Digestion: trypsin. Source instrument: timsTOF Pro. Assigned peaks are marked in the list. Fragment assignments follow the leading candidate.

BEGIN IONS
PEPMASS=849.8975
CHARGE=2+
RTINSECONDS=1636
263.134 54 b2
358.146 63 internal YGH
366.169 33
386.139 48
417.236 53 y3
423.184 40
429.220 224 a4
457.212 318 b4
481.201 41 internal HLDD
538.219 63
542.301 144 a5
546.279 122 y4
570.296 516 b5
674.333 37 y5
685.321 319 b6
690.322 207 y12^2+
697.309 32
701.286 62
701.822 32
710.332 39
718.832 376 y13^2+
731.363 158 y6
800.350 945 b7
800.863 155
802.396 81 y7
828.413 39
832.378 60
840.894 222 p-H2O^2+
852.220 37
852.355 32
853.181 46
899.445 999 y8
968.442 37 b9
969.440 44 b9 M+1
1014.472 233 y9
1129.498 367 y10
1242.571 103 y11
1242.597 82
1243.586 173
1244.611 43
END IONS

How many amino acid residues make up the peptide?
15 residues long.

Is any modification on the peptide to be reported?
Modifications to report: none.

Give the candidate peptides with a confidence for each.
VYGHLDDPAGQEIER - near certain, 99%

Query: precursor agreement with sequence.
The theoretical value, m/z 849.9077, yields a relative error of -12.0 ppm.

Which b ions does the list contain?
b2, b4, b5, b6, b7 and b9.